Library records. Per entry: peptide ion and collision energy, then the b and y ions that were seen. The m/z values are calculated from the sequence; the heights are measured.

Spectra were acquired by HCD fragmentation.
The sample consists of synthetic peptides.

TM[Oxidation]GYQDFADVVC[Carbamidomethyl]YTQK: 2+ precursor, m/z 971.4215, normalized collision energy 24
```
(147.113 15.0) = y1,
(249.090 56.0) = b2,
(306.112 23.0) = b3,
(376.219 61.0) = y3,
(469.175 27.0) = b4,
(539.282 21.0) = y4,
(597.234 19.0) = b5,
(699.313 100.0) = y5,
(712.261 43.0) = b6,
(798.381 73.0) = y6,
(897.450 42.0) = y7,
(920.898 12.0) = y15 2+,
(1012.477 50.0) = y8,
(1045.393 15.0) = b9,
(1083.514 66.0) = y9,
(1144.462 16.0) = b10,
(1230.582 50.0) = y10,
(1243.530 25.0) = b11,
(1345.609 58.0) = y11,
(1473.668 34.0) = y12,
(1693.753 55.0) = y14
```

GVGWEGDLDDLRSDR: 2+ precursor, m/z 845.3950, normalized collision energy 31
```
(157.097 4.0) = b2,
(175.119 95.0) = y1,
(214.119 6.0) = b3,
(290.146 4.0) = y2,
(377.178 18.0) = y3,
(400.198 10.0) = b4,
(495.254 100.0) = y8 2+,
(529.241 15.0) = b5,
(552.768 8.0) = y9 2+,
(581.278 56.0) = y10 2+,
(645.800 9.0) = y11 2+,
(646.363 48.0) = y5,
(701.289 14.0) = b7,
(738.839 13.0) = y12 2+,
(758.339 6.0) = b14 2+,
(761.390 36.0) = y6,
(767.350 53.0) = y13 2+,
(814.373 4.0) = b8,
(816.884 9.0) = y14 2+,
(876.417 4.0) = y7,
(929.400 13.0) = b9,
(989.501 21.0) = y8,
(1044.427 18.0) = b10,
(1161.549 7.0) = y10,
(1290.592 8.0) = y11,
(1515.671 32.0) = b14,
(1533.693 8.0) = y13
```

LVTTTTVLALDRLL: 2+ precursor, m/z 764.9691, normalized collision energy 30
```
(213.160 55.0) = b2,
(245.186 4.0) = y2,
(314.207 19.0) = b3,
(401.287 19.0) = y3,
(415.255 7.0) = b4,
(516.314 26.0) = y4,
(617.350 6.0) = b6,
(629.398 36.0) = y5,
(642.880 1.0) = b12 2+,
(699.422 3.0) = b13 2+,
(700.435 75.0) = y6,
(716.419 3.0) = b7,
(813.519 100.0) = y7,
(900.540 1.0) = b9,
(912.588 40.0) = y8,
(1013.635 53.0) = y9,
(1114.683 33.0) = y10,
(1215.731 26.0) = y11,
(1284.752 3.0) = b12,
(1316.778 54.0) = y12,
(1415.847 2.0) = y13
```

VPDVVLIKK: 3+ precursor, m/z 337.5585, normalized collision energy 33
```
(147.113 31.0) = y1,
(197.128 2.0) = b2,
(251.192 2.0) = y4 2+,
(275.208 64.0) = y2,
(300.726 2.0) = y5 2+,
(312.155 100.0) = b3,
(388.292 31.0) = y3,
(407.773 2.0) = y7 2+,
(411.224 46.0) = b4,
(456.300 5.0) = y8 2+,
(501.376 31.0) = y4,
(600.444 27.0) = y5,
(699.513 10.0) = y6,
(814.540 16.0) = y7
```

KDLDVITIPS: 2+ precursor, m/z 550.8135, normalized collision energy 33
```
(203.103 100.0) = y2,
(244.129 2.0) = b2,
(316.187 1.0) = y3,
(357.213 2.0) = b3,
(472.240 3.0) = b4,
(571.309 6.0) = b5,
(684.393 7.0) = b6,
(785.440 9.0) = b7,
(898.524 11.0) = b8
```

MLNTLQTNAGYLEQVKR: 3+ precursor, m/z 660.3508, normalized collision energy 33
```
(175.119 46.0) = y1,
(245.132 78.0) = b2,
(303.214 24.0) = y2,
(359.175 35.0) = b3,
(386.737 7.0) = y6 2+,
(402.282 15.0) = y3,
(460.222 24.0) = b4,
(468.269 7.0) = y7 2+,
(496.780 13.0) = y8 2+,
(530.341 35.0) = y4,
(532.298 22.0) = y9 2+,
(573.307 16.0) = b5,
(589.320 23.0) = y10 2+,
(639.844 57.0) = y11 2+,
(659.383 53.0) = y5,
(703.873 60.0) = y12 2+,
(760.415 58.0) = y13 2+,
(772.468 59.0) = y6,
(810.939 39.0) = y14 2+,
(867.960 81.0) = y15 2+,
(924.502 18.0) = y16 2+,
(935.531 32.0) = y7,
(992.552 100.0) = y8,
(1063.589 51.0) = y9,
(1177.632 45.0) = y10,
(1278.680 64.0) = y11,
(1406.739 28.0) = y12
```

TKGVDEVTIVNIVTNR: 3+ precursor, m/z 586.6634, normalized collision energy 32
```
(175.119 9.0) = y1,
(230.150 4.0) = b2,
(289.162 5.0) = y2,
(301.685 1.0) = y5 2+,
(358.706 1.0) = y6 2+,
(386.240 3.0) = b4,
(390.210 44.0) = y3,
(408.240 2.0) = y7 2+,
(415.716 8.0) = b8 2+,
(472.258 8.0) = b9 2+,
(489.278 97.0) = y4,
(501.267 4.0) = b5,
(521.793 2.0) = b10 2+,
(578.814 3.0) = b11 2+,
(602.362 36.0) = y5,
(630.309 12.0) = b6,
(635.356 2.0) = b12 2+,
(716.405 100.0) = y6,
(729.378 18.0) = b7,
(815.473 37.0) = y7,
(830.425 42.0) = b8,
(928.557 7.0) = y8,
(943.509 42.0) = b9,
(1029.605 3.0) = y9,
(1042.578 11.0) = b10,
(1156.621 13.0) = b11
```

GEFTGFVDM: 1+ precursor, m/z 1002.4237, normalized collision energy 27
```
(150.058 7.0) = y1,
(187.071 11.0) = b2,
(265.085 25.0) = y2,
(334.140 36.0) = b3,
(364.154 23.0) = y3,
(435.187 35.0) = b4,
(492.209 45.0) = b5,
(511.222 9.0) = y4,
(568.244 8.0) = y5,
(639.277 100.0) = b6,
(669.291 21.0) = y6,
(738.346 59.0) = b7,
(816.360 13.0) = y7,
(853.373 17.0) = b8
```

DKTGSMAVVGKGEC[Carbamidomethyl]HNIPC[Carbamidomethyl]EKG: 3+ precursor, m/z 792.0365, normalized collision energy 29
```
(173.092 4.2) = b3 2+,
(204.134 20.8) = y2,
(244.129 41.7) = b2,
(333.177 8.3) = y3,
(345.177 20.8) = b3,
(489.230 8.3) = b5,
(493.208 8.3) = y4,
(590.260 100.0) = y5,
(620.271 12.5) = b6,
(650.774 8.3) = y11 2+,
(691.308 12.5) = b7,
(703.344 12.5) = y6,
(714.822 4.2) = y12 2+,
(743.332 16.7) = y13 2+,
(779.361 4.2) = b15 2+,
(790.376 8.3) = b8,
(792.867 29.2) = y14 2+,
(817.387 8.3) = y7,
(836.383 16.7) = b16 2+,
(842.401 12.5) = y15 2+,
(877.919 16.7) = y16 2+,
(889.445 8.3) = b9,
(892.925 33.3) = b17 2+,
(943.440 12.5) = y17 2+,
(986.956 12.5) = y18 2+,
(1015.466 33.3) = y19 2+,
(1065.990 58.3) = y20 2+,
(1085.988 8.3) = b20 2+,
(1300.541 8.3) = y11
```

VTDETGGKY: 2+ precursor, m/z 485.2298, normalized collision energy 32
```
(182.081 12.0) = y1,
(201.123 43.0) = b2,
(310.176 22.0) = y2,
(316.150 4.0) = b3,
(367.198 17.0) = y3,
(424.219 34.0) = y4,
(435.696 2.0) = y8 2+,
(445.193 2.0) = b4,
(525.267 48.0) = y5,
(654.309 33.0) = y6,
(769.336 100.0) = y7,
(870.384 100.0) = y8
```

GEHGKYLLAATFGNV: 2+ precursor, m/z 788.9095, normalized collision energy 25
```
(232.129 36.2) = y2,
(289.151 27.7) = y3,
(324.130 27.7) = b3,
(381.152 8.5) = b4,
(436.219 53.2) = y4,
(485.261 6.4) = b9 2+,
(509.247 14.9) = b5,
(520.780 17.0) = b10 2+,
(537.267 44.7) = y5,
(571.304 57.5) = b11 2+,
(608.304 27.7) = y6,
(644.838 42.6) = b12 2+,
(672.310 14.9) = b6,
(673.349 53.2) = b13 2+,
(679.341 25.5) = y7,
(695.878 38.3) = y13 2+,
(730.370 100.0) = b14 2+,
(785.394 42.6) = b7,
(792.425 17.0) = y8,
(898.478 72.4) = b8,
(905.509 2.1) = y9,
(969.515 63.8) = b9,
(1040.552 76.6) = b10,
(1141.600 51.1) = b11,
(1253.689 10.6) = y12,
(1288.668 14.9) = b12,
(1345.690 19.2) = b13
```

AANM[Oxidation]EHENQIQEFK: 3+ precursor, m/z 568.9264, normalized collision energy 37
```
(143.081 57.0) = b2,
(147.113 46.0) = y1,
(257.124 8.0) = b3,
(294.181 100.0) = y2,
(423.224 29.0) = y3,
(457.177 3.0) = b8 2+,
(521.206 4.0) = b9 2+,
(551.282 45.0) = y4,
(586.788 27.0) = y9 2+,
(664.366 30.0) = y5,
(724.827 10.0) = y11 2+,
(781.849 16.0) = y12 2+,
(792.425 12.0) = y6,
(817.367 11.0) = y13 2+,
(906.468 22.0) = y7,
(913.347 7.0) = b8,
(1035.510 25.0) = y8,
(1041.405 4.0) = b9,
(1172.569 15.0) = y9
```

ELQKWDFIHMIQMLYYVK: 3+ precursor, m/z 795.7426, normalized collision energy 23
```
(147.113 39.0) = y1,
(246.181 26.0) = y2,
(371.193 9.0) = b3,
(409.245 18.0) = y3,
(572.308 24.0) = y4,
(599.306 98.0) = b9 2+,
(663.341 55.0) = y10 2+,
(664.826 56.0) = b10 2+,
(685.392 19.0) = y5,
(721.368 44.0) = b11 2+,
(785.398 31.0) = b12 2+,
(793.417 38.0) = y12 2+,
(800.394 19.0) = b6,
(816.432 22.0) = y6,
(850.931 38.0) = y13 2+,
(907.460 28.0) = b14 2+,
(943.970 58.0) = y14 2+,
(944.491 100.0) = y7,
(988.992 38.0) = b15 2+,
(1008.018 9.0) = y15 2+,
(1057.575 48.0) = y8,
(1060.546 27.0) = b8,
(1070.523 29.0) = b16 2+,
(1072.047 19.0) = y16 2+,
(1120.058 11.0) = b17 2+,
(1188.616 37.0) = y9
```